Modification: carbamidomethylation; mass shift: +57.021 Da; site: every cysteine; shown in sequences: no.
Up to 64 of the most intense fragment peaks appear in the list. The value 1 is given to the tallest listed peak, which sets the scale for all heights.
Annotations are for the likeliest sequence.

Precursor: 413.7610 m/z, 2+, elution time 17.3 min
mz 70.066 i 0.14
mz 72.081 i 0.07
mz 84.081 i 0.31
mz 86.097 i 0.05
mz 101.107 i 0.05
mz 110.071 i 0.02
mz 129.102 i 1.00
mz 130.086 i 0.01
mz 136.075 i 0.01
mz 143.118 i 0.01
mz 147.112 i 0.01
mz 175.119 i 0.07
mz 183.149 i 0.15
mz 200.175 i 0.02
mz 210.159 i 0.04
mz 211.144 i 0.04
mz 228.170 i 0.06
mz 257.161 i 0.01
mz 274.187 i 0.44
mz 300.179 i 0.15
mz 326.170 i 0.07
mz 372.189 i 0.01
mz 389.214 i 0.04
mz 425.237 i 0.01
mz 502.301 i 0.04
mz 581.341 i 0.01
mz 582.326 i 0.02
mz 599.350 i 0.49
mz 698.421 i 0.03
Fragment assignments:
70.066 → Imm-P
72.081 → Imm-V
84.081 → Imm-K-NH3
86.097 → Imm-L/I
101.107 → a(1)
175.119 → y(1)
200.175 → a(2)
210.159 → b(2)-H2O
211.144 → b(2)-NH3
228.170 → b(2)
257.161 → y(2)-NH3
274.187 → y(2)
300.179 → y(5)(2+)
326.170 → internal PLD
372.189 → y(3)-NH3
389.214 → y(3)
425.237 → internal VPLD
502.301 → y(4)
581.341 → y(5)-H2O
582.326 → y(5)-NH3
599.350 → y(5)
698.421 → y(6)
Best hit: KVPLDVR, probability 99%
Mods: none
Molecular formula: C37H67N11O10
Theoretical neutral mass: 825.5072 Da
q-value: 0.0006
Protein match: Co-chaperonin GroES (groS, E6MF27)
Precursor neutral mass: 825.507 Da
Residues the ladder does not order: none

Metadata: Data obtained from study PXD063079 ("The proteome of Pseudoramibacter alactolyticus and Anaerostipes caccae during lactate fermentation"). The study's record names Anaerostipes caccae and Pseudoramibacter alactolyticus. Mid-exponential cell pellets lysed by bead beating in deoxycholate/B-PER, TCA precipitation, reduction/alkylation, trypsin digestion, C18 tip cleanup; label-free nanoLC-MS/MS on Q Exactive, C18, positive mode, Top10 DDA. Experimental condition: material: cells; time: mid-exponential phase. Cleaved with trypsin. Peptides were fragmented with HCD and the spectra were recorded on Q Exactive.